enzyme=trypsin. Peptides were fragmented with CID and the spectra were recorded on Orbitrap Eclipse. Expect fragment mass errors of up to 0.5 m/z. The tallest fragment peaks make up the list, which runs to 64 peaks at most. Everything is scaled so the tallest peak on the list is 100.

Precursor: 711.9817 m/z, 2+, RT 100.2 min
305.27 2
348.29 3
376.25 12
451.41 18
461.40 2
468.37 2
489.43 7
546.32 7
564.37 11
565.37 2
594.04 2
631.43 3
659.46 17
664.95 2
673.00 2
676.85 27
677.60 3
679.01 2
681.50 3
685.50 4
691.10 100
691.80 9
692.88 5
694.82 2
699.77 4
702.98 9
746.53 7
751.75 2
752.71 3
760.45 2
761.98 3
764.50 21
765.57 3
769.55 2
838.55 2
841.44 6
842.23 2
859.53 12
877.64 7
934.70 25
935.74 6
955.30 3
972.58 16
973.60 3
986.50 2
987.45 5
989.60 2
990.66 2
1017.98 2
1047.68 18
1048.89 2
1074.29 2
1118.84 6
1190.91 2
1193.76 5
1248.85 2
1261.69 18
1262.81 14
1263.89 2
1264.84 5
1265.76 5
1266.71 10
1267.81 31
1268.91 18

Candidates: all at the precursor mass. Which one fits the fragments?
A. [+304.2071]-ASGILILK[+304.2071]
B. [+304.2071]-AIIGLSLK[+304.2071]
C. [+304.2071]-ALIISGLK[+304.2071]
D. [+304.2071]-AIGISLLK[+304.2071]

The peptide is [+304.2071]-AIGISLLK[+304.2071] (D). Matches among the b and y ions: 8 for A, 10 for B, 8 for C and 14 for D.

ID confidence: 0.95
Peak annotations:
934.70: y6
764.50: y4
451.41: y1
1047.68: y7
659.46: b4
972.58: b7
859.53: b6
376.25: b1
564.37: y2
702.98: p-H2O²⁺
489.43: b2
877.64: y5
546.32: b3
935.74: y6 M+1
631.43: a4
677.60: y3
765.57: y4 M+1
973.60: b7 M+1
348.29: a1
461.40: a2
565.37: y2 M+1